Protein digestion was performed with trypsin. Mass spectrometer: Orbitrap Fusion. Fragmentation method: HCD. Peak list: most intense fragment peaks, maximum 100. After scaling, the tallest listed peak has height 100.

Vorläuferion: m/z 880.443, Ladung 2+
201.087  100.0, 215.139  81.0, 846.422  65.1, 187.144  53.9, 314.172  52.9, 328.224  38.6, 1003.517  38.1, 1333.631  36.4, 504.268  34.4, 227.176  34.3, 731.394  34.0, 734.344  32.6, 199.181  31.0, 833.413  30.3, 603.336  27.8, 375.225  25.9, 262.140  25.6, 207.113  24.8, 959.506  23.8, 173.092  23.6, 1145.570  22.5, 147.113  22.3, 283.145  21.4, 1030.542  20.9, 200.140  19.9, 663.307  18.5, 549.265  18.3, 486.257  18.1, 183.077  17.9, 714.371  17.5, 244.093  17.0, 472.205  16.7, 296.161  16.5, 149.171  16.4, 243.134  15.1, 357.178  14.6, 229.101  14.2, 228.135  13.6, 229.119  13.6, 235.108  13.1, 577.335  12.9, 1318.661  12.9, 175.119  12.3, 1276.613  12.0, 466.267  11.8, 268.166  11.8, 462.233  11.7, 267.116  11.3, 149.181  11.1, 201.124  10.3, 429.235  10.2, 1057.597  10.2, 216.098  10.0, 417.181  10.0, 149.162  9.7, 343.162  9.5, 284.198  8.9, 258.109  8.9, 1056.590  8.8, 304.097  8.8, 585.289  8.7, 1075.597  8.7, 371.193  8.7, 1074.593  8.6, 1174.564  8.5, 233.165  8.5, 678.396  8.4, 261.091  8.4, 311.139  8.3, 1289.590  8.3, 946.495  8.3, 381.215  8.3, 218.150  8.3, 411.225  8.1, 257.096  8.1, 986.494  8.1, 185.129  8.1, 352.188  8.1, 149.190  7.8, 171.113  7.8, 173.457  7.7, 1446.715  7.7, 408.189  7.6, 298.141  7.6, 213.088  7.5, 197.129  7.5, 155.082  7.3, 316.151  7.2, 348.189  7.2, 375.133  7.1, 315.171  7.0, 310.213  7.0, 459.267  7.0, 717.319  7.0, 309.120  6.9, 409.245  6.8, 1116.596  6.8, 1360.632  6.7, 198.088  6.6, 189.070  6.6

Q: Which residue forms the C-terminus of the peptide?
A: The residue is lysine (K).

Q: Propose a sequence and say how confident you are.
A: {"EALLGMDALN[Deamidated]QVEIDK": "99%"}

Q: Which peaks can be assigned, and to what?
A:
147.113: y1
262.140: y2
375.225: y3
504.268: y4
603.336: y5
731.394: y6
846.422: y7
959.506: y8
1030.542: y9
1145.570: y10
1276.613: y11
1333.631: y12
1446.715: y13
201.087: b2
314.172: b3
486.257: y4-18
714.371: y6-17
183.077: b2-18
296.161: b3-18
409.245: b4-18
466.267: b5-18
173.092: a2
284.198: int. LLG
304.097: int. GMD
343.162: int. N[Deamidated]QV
357.178: int. LN[Deamidated]Q
375.133: int. GMDA
417.181: int. LGMD
472.205: int. N[Deamidated]QVE

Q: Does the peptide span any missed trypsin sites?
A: There are none.

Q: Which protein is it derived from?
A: Enolase (eno, Q8RI55), residues 77 to 92.

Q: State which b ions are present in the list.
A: b2 and b3.

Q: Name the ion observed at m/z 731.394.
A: m/z 731.394 is y6: the last 6 residues (QVEIDK), charge 1+.